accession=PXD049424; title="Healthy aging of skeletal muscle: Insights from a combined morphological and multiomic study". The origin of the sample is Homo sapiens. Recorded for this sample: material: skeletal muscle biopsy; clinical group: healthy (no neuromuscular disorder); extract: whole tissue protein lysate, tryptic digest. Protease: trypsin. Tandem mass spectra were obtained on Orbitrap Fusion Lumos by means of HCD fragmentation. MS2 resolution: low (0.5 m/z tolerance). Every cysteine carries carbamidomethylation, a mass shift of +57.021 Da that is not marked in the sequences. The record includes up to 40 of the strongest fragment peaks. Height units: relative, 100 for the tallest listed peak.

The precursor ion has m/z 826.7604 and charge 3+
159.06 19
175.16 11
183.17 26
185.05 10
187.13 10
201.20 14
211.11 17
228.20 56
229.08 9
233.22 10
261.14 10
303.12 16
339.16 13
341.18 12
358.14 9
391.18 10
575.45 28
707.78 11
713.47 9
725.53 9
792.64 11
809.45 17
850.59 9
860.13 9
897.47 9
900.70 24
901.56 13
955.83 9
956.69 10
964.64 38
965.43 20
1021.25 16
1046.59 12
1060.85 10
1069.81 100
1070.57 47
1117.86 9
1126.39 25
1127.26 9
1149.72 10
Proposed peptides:
1) INLPIQTYSALN[Deamidated]FRETSPEQR (confidence 80%)
2) INLPIQ[Deamidated]TYSALNFRETSPEQR (confidence 5%)
Protein match: Desmin (DES, P17661)
Location: 416-436
Protein's organism: Homo sapiens
Precursor neutral mass: 2477.259 Da
Peak labels (first sequence): y1 (175.16) | y2 (303.12) | y9 (1149.72) | y9++ (575.45) | y15++ (900.70) | y16++ (964.64) | y17++ (1021.25) | y18++ (1069.81) | y18+++ (713.47) | y19++ (1126.39) | b2 (228.20) | b3 (341.18) | b2-NH3 (211.11)